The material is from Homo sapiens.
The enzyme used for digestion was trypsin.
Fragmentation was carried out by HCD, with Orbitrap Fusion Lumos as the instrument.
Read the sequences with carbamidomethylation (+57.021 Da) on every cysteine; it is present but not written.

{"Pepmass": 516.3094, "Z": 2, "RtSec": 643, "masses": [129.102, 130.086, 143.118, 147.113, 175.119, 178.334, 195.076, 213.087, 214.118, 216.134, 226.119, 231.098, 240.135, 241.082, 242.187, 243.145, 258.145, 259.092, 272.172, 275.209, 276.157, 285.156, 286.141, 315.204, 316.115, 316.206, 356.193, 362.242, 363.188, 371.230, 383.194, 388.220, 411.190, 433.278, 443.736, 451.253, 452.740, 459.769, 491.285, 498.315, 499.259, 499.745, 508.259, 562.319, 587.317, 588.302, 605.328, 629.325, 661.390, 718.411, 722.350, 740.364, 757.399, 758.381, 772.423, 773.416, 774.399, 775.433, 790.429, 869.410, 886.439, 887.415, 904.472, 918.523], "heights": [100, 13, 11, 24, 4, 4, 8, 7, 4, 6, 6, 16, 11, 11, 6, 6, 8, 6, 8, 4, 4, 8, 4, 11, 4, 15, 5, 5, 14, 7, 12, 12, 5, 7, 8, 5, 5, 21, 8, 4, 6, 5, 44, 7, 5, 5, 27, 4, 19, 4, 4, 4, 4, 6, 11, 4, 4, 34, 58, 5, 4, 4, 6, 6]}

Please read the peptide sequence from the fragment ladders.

Taking the precursor at m/z 516.3094 with its charge of 2+, we get a neutral mass of 1030.604 Da.

Reading from the C-terminal end, the y series starts at water plus a proton (19.018):
y1 147.113: +128.095 = K
y2 275.209: +128.096 = K
y3 362.242: +87.033 = S
y4 433.278: +71.036 = A
y5 562.319: +129.041 = E
y6 661.390: +99.071 = V
y7 790.429: +129.039 = E
y8 918.523: +128.094 = K
What is left from the last y ion to MH+: 113.09 = L/I

Reading from the N-terminal end, the b series starts at a proton (1.007):
b2 242.187: +241.180 = a gap that fits K + L/I (order open)
b3 371.230: +129.043 = E
b ion 757.399: +386.169 = an unread stretch
MH+ minus water minus the last b ion: 256.20 = perhaps K + K

Peptide: LKEVEASKK | calculated mass: 1030.602 Da. Note that the steps do not separate L from I.

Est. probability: 0.99
Labelled peaks:
m/z 129.102: y1-18
m/z 130.086: y1-17
m/z 147.113: y1
m/z 242.187: b2
m/z 275.209: y2
m/z 362.242: y3
m/z 371.230: b3
m/z 433.278: y4
m/z 451.253: y8-17^2
m/z 459.769: y8^2
m/z 562.319: y5
m/z 661.390: y6
m/z 757.399: b7
m/z 772.423: y7-18
m/z 773.416: y7-17
m/z 790.429: y7
m/z 918.523: y8
Another precursor seems to contribute: EEGINKSEK, charge 2, m/z 517.26; its peaks: b2 259.092, y2 276.157, b3 316.115, y3 363.188, y4 491.285, y5 605.328, y6 718.411, y7 775.433, b8 887.415, y8 904.472